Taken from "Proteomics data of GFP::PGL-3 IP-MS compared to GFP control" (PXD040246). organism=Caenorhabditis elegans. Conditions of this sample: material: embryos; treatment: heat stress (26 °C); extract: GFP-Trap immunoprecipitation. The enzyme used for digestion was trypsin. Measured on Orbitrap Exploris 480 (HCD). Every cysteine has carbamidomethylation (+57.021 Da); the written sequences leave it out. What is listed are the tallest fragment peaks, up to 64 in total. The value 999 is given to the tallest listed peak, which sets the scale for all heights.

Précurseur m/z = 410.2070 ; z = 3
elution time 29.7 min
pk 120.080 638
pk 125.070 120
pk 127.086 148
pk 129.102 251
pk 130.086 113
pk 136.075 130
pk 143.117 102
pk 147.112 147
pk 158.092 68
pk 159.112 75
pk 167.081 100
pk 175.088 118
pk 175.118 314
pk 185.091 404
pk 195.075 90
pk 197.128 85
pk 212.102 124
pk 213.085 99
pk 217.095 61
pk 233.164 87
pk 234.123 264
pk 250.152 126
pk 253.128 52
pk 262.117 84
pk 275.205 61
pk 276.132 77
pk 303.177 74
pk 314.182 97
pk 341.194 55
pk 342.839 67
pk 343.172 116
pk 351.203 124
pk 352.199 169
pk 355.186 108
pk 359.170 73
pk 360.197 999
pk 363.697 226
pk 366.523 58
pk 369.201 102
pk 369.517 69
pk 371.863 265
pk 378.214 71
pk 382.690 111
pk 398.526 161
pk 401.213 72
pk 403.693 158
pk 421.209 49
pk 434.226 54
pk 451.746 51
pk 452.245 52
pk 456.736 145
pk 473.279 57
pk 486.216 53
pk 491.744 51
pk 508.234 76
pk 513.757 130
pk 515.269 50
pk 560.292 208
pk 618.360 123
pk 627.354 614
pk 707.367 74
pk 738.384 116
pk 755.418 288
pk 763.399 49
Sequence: DPNFQAT[-18.0106]IGQR (confidence 90%)
Calculated monoisotopic mass: 1227.5996 Da
Error: -0.4 ppm
Backbone bonds with an ion: 9 of 10
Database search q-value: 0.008
Neutral mass: 1227.599 Da
Order not fixed by the main ion series: A6-T7
Labelled peaks: y3 at 360.197, immonium F at 120.080, y6 at 627.354, a2 at 185.091, y1 at 175.118, y7 at 755.418, y10(3+) at 371.863, internal-NF-CO at 234.123, internal-PN at 212.102, y7-NH3 at 738.384, y3-NH3 at 343.172, y7-H2O(2+) at 369.201, b2 at 213.085, y6(2+) at 314.182, b2-H2O at 195.075, internal-T[-18.0106]I at 197.128, internal-NF at 262.117, internal-FQ at 276.132, y2 at 303.177, internal-PNF at 359.170, y7(2+) at 378.214, y1-NH3 at 158.092, y4 at 473.279, y8(2+) iso1 at 452.245, y8(2+) at 451.746